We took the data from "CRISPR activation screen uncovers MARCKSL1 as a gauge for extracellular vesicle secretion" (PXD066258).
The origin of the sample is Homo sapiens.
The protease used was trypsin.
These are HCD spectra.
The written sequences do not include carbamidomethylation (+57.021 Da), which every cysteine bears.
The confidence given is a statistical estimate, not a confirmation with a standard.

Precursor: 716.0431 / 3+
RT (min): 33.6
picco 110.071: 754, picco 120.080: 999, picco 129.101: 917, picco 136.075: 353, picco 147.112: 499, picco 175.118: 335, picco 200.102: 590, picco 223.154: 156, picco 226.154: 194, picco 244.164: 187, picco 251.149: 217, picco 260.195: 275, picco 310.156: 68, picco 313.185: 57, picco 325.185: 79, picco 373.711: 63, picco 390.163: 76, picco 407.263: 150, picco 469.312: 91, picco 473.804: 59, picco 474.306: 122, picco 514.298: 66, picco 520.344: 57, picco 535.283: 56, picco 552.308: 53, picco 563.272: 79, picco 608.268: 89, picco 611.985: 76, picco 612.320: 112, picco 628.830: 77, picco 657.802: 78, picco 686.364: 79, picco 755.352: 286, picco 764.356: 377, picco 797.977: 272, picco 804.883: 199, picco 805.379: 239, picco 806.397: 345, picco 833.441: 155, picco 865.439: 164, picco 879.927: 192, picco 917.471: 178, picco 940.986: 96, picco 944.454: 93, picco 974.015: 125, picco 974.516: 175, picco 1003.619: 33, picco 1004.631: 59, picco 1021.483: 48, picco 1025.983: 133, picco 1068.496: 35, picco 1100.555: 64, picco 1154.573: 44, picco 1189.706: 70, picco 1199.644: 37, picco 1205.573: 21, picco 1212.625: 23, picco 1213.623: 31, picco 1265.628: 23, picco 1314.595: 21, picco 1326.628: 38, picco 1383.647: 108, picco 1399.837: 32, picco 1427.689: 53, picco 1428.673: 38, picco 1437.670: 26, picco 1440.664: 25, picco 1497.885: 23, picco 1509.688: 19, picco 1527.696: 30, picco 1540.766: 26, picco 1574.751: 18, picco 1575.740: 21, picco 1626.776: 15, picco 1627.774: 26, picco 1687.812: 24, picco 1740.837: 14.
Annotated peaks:
m/z 147.112: y1
m/z 260.195: y2
m/z 407.263: y3
m/z 520.344: y4
m/z 917.471: y15++
m/z 611.985: y15+++
m/z 974.015: y16++
m/z 200.102: b2
m/z 313.185: b3
m/z 563.272: b9++
m/z 1440.664: b12
m/z 1527.696: b13
m/z 764.356: b13++
m/z 1626.776: b14
m/z 129.101: y1-H2O
m/z 1509.688: b13-H2O
m/z 755.352: b13-H2O++
m/z 804.883: b14-H2O++
m/z 805.379: b14-NH3++
m/z 223.154: int. IH-CO
m/z 251.149: int. IH
m/z 110.071: immonium H
m/z 120.080: immonium F
m/z 612.320: y15+++ 13C
m/z 974.516: y16++ 13C
m/z 1627.774: b14 13C
Sequences that fit:
- AQIHQFREDSLDSVLFLK | 0.99
Chemical formula: C97H152N26O29
Theoretical neutral mass: 2145.1219 Da
Matched intensity: 60%
Cleavages seen: 9 of 17
Organism: Homo sapiens
Residues the ladder does not order: A1-Q2, H4-D9, S10-D12